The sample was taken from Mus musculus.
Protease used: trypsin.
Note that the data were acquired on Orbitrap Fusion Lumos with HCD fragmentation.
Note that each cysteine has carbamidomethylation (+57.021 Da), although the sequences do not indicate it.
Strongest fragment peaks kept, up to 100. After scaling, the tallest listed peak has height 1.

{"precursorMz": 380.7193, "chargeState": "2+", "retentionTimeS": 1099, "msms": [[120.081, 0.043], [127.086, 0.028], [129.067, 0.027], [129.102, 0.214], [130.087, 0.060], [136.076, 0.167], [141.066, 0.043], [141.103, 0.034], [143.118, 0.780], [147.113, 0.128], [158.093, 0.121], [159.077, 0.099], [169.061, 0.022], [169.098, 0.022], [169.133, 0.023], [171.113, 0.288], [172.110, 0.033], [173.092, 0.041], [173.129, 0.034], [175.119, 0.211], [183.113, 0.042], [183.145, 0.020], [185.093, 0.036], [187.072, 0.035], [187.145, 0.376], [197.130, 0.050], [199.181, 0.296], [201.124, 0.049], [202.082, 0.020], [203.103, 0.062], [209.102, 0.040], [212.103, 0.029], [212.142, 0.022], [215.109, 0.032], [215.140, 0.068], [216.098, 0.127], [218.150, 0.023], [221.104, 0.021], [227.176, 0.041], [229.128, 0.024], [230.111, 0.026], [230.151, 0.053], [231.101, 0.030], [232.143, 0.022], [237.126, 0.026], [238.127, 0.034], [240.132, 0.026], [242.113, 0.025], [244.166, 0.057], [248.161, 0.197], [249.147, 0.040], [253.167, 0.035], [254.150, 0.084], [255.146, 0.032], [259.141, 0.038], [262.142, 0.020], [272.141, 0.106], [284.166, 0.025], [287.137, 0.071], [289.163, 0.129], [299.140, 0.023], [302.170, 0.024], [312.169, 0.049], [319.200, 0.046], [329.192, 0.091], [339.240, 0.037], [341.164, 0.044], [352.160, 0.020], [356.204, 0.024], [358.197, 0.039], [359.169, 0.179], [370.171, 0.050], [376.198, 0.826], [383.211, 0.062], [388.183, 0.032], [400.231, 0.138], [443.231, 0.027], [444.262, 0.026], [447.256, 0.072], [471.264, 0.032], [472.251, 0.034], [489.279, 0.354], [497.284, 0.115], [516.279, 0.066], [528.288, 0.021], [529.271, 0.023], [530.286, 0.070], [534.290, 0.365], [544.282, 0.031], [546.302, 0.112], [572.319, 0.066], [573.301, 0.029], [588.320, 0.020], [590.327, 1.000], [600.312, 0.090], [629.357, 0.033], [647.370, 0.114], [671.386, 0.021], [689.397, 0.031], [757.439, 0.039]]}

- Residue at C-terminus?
  R, arginine.

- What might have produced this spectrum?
  AVTLSGGR (near certain)

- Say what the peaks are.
  143.118 is a2, 158.093 is y1-NH3, 171.113 is b2, 173.129 is int. VT-CO, 175.119 is y1, 183.113 is int. VT-H2O, 187.145 is int. TL-CO, 197.130 is int. TL-H2O, 201.124 is int. VT, 202.082 is int. SGG, 215.140 is int. TL, 232.143 is y2, 244.166 is a3, 254.150 is b3-H2O, 289.163 is y3, 302.170 is int. TLS, 359.169 is y4-NH3, 376.198 is y4, 471.264 is y5-H2O, 472.251 is y5-NH3, 489.279 is y5, 572.319 is y6-H2O, 573.301 is y6-NH3, 590.327 is y6, 671.386 is y7-H2O, 689.397 is y7

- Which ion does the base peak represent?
  The ion observed at m/z 590.327 is y6. It represents the last 6 residues (TLSGGR), charge 1+.

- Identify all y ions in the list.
  y1, y2, y3, y4, y5, y6 and y7.

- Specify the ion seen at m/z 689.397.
  The ion y7 gives the peak at m/z 689.397; it corresponds to the last 7 residues (VTLSGGR), charge 1+.

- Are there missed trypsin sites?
  There are none.